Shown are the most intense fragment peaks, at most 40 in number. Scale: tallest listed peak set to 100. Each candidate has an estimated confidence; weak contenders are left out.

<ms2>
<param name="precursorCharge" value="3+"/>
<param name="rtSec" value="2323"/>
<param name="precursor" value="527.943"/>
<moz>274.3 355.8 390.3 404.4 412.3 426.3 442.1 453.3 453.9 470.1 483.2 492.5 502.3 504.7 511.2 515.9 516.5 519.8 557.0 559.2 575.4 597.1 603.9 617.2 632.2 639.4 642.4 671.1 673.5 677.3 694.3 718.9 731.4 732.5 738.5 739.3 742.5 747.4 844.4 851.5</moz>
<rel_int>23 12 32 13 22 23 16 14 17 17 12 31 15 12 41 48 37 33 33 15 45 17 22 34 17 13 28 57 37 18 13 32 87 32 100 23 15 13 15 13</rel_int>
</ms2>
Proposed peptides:
* FNSKYNPVGASELR | 0.90
Mods: none; Molecular formula: C70H108N20O22; Theoretical neutral mass: 1580.7947 Da; Explained intensity: 23%; Backbone bonds with an ion: 4 of 13; Measured neutral mass: 1580.807 Da
Labelled peaks:
b7++ 426.3
y5+ 575.4
y11++ 617.2
y6+ 632.2
y7+ 731.4
y7+ isotope 732.5
b7+ 851.5

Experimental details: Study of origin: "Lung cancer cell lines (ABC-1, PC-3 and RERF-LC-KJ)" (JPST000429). Sampled organism(s): Homo sapiens. Conditions of this sample: strain: RERF-LC-KJ; material: cells; health: lung adenocarcinoma. Peptides were generated by digestion with trypsin. The peptide ions were fragmented by CID; the mass spectrometer was LTQ Orbitrap. MS2 resolution: low (0.5 m/z tolerance).